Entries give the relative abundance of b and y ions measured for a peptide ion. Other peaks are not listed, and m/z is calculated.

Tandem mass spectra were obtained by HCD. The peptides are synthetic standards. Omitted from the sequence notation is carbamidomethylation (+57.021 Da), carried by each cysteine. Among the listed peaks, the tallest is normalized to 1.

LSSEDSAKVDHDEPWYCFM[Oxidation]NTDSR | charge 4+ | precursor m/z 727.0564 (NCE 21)
930.408 1.00 "b(16)++"
848.876 0.96 "b(15)++"
592.269 0.82 "y(5)"
739.304 0.79 "y(6)"
739.311 0.79 "y(17)+++"
886.372 0.68 "y(7)"
1010.423 0.59 "b(17)++"
443.690 0.48 "y(7)++"
523.705 0.38 "y(8)++"
1046.403 0.32 "y(8)"
771.986 0.29 "b(19)+++"
673.951 0.28 "b(17)+++"
262.151 0.26 "y(2)"
707.310 0.26 "b(13)++"
478.226 0.25 "y(4)"
605.237 0.23 "y(9)++"
377.178 0.23 "y(3)"
1083.957 0.22 "b(18)++"
902.367 0.20 "y(22)+++"
370.156 0.20 "y(6)++"
620.608 0.19 "b(16)+++"
201.123 0.16 "b(2)"
843.683 0.16 "b(21)+++"
566.253 0.15 "b(15)+++"
746.803 0.09 "y(11)++"
755.836 0.06 "b(14)++"
830.343 0.06 "y(20)+++"
1157.475 0.05 "b(19)++"
296.638 0.05 "y(5)++"
810.000 0.04 "b(20)+++"
882.025 0.04 "b(22)+++"
532.225 0.04 "b(5)"
1209.466 0.04 "y(9)"
1413.613 0.03 "b(13)"
417.198 0.02 "b(4)"
642.789 0.02 "b(12)++"
625.247 0.02 "y(14)+++"
175.119 0.02 "y(1)"

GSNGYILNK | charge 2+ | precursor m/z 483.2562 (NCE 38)
261.156 1.00 "y(2)"
147.113 0.79 "y(1)"
374.240 0.59 "y(3)"
487.324 0.43 "y(4)"
145.061 0.22 "b(2)"
707.409 0.19 "y(6)"
650.387 0.10 "y(5)"
821.452 0.05 "y(7)"
316.125 0.04 "b(4)"
259.104 0.03 "b(3)"

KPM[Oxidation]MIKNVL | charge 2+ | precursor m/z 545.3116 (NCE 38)
617.315 1.00 "b(5)"
745.410 0.74 "b(6)"
430.230 0.59 "b(7)++"
231.170 0.27 "y(2)"
226.155 0.23 "b(2)"
473.308 0.21 "y(4)"
504.231 0.20 "b(4)"
132.102 0.18 "y(1)"
859.453 0.15 "b(7)"
479.764 0.12 "b(8)++"
481.264 0.12 "y(8)++"
373.190 0.08 "b(3)"
961.521 0.08 "y(8)"
717.433 0.05 "y(6)"
864.468 0.04 "y(7)"
345.213 0.04 "y(3)"